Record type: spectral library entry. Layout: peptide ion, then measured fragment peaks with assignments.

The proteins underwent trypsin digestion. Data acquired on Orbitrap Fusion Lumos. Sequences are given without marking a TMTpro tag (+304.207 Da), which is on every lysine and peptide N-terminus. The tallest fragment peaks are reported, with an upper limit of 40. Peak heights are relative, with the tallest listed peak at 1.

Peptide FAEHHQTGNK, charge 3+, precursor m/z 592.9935
221.084 <0.068>
226.822 <0.368>
239.094 <0.214>
281.051 <0.046>
285.009 <0.399>
299.061 <0.247>
305.215 <0.041> [intact tag]
344.977 <0.062>
355.069 <1.000>
359.028 <0.089>
373.081 <0.042>
376.252 <0.110>
395.213 <0.046> [b4^2+]
406.262 <0.048>
415.037 <0.064>
418.995 <0.081>
429.089 <0.041>
449.746 <0.041>
450.319 <0.041>
451.322 <0.102> [y1]
463.743 <0.061> [b5^2+]
472.259 <0.056>
489.336 <0.042>
521.356 <0.080>
622.386 <0.097> [y3]
652.361 <0.203> [b3]
665.372 <0.046>
723.434 <0.152> [y4]
735.415 <0.041>
736.419 <0.043>
745.379 <0.051>
761.427 <0.057> [a4]
781.475 <0.063>
789.422 <0.196> [b4]
811.428 <0.125>
851.495 <0.092> [y5]
1023.597 <0.084>
1024.591 <0.286>
1025.592 <0.373>
1028.597 <0.308>
Estimated probability: 0.99

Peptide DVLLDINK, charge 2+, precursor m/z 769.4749
226.810 <0.039>
226.826 <0.290>
230.170 <0.269>
232.176 <0.120>
305.214 <0.277> [intact tag]
388.288 <0.163>
420.242 <0.638> [b1]
451.320 <1.000> [y1]
491.315 <0.096> [a2]
519.310 <0.427> [b2]
540.274 <0.042>
565.363 <0.418> [y2]
582.362 <0.136>
583.362 <0.289>
593.344 <0.044>
604.394 <0.069> [a3]
632.393 <0.562> [b3]
638.358 <0.061>
678.448 <0.444> [y3]
717.482 <0.041> [a4]
745.479 <0.308> [b4]
751.433 <0.109>
752.415 <0.268>
760.463 <0.059>
793.474 <0.357> [y4]
860.504 <0.941> [b5]
906.556 <0.243> [y5]
973.590 <0.229> [b6]
1019.639 <0.169> [y6]
1087.632 <0.168> [b7]
1088.614 <0.051>
1105.628 <0.084>
1118.711 <0.166> [y7]
1233.723 <0.068>
1308.768 <0.076>
1360.779 <0.058>
1365.809 <0.119>
1376.811 <0.358>
1378.808 <0.459>
1382.825 <0.841>
Estimated probability: 0.99

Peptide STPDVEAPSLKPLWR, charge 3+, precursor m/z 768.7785
226.822 <1.000>
230.170 <0.150>
305.215 <0.145> [intact tag]
323.224 <0.079>
388.289 <0.093>
392.248 <0.074> [b1]
418.300 <0.088>
451.320 <0.200>
493.294 <0.118> [b2]
513.800 <0.058>
571.333 <0.140> [y4]
580.362 <0.080>
584.330 <0.074>
612.841 <0.081>
647.404 <0.087>
650.908 <0.093> [y8^2+]
662.376 <0.139>
686.423 <0.050> [y9^2+]
686.927 <0.085>
693.444 <0.061>
697.891 <0.151>
705.373 <0.265> [b4]
751.449 <0.053>
763.105 <0.057> [precursor-17^3+]
800.482 <0.060> [y11^2+]
800.980 <0.095> [y11^2+ isotope]
804.446 <0.064> [b5]
906.516 <0.077> [y13^2+]
1003.635 <0.054> [y5]
1072.596 <0.150>
1075.105 <0.123>
1075.607 <0.323>
1102.538 <0.056>
1300.804 <0.144> [y8]
1301.806 <0.176> [y8 isotope]
1372.839 <0.052>
1376.649 <0.051>
1501.879 <0.052>
1813.052 <0.057> [b12-18]
1995.092 <0.057>
Estimated probability: 0.99